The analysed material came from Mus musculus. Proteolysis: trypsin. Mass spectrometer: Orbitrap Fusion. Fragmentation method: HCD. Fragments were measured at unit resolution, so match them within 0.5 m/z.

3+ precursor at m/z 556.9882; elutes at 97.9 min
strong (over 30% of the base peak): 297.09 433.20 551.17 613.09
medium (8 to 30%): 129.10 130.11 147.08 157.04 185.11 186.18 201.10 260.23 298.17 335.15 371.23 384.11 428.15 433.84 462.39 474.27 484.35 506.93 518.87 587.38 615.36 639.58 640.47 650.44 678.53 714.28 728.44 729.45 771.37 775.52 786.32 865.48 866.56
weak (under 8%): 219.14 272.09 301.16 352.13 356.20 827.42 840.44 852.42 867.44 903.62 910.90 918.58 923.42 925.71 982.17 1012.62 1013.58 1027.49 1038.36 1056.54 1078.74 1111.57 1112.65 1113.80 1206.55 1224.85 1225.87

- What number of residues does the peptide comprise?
  It has 14 residues.

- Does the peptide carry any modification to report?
  No modifications to list.

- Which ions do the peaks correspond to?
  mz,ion
129.10,y1-H2O+
130.11,y1-NH3+
147.08,y1+
260.23,y2+
297.09,b3-NH3+
356.20,y3-NH3+
371.23,y9+++
428.15,b4-NH3+
433.20,y7++
462.39,b8-H2O++
484.35,y4-H2O+
506.93,y8++
518.87,b9-H2O++
551.17,precursor-H2O+++
613.09,y10++
615.36,y5+
678.53,y11++
728.44,y6+
729.45,y6+ iso1
771.37,y13++
786.32,b7-H2O+
865.48,y7+
923.42,b8-H2O+
1012.62,y8+
1111.57,y9+
1112.65,y9+ iso1
1224.85,y10+
1225.87,y10+ iso1

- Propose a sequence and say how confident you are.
  QGQMIVFHLIELLK
ID confidence: very strong, 99%

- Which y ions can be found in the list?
  y1, y2, y5, y6, y7, y8, y9, y10, y11 and y13.

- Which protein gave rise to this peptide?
  Tyrosine-protein kinase JAK2 (Jak2, Q62120), residues 1070 to 1083.

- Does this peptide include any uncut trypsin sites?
  No, none.

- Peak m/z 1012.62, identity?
  Peak m/z 1012.62 -> y8+: the last 8 residues (FHLIELLK), charge 1+.